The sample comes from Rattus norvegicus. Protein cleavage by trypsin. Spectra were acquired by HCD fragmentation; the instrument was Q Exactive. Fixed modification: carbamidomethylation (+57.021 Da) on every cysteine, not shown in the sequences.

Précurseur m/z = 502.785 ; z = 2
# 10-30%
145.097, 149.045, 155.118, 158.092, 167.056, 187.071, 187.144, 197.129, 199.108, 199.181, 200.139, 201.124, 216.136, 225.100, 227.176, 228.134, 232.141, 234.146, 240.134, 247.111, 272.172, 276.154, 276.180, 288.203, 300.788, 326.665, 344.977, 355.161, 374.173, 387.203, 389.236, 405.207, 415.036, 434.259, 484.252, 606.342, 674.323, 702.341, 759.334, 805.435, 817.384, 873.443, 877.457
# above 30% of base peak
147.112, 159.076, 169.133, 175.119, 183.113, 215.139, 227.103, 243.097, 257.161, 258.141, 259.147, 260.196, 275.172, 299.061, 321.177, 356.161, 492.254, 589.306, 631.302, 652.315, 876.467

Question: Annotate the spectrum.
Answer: y1 = 147.112 | b2-NH3 = 183.113 | b2 = 200.139 | y2-H2O = 216.136 | y2 = 234.146 | y3 = 321.177 | y4 = 434.259 | y7 = 805.435 | y8 = 876.467

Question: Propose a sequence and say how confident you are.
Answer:
- KAELEISSK	99%

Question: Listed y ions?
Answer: y1, y2, y3, y4, y7 and y8.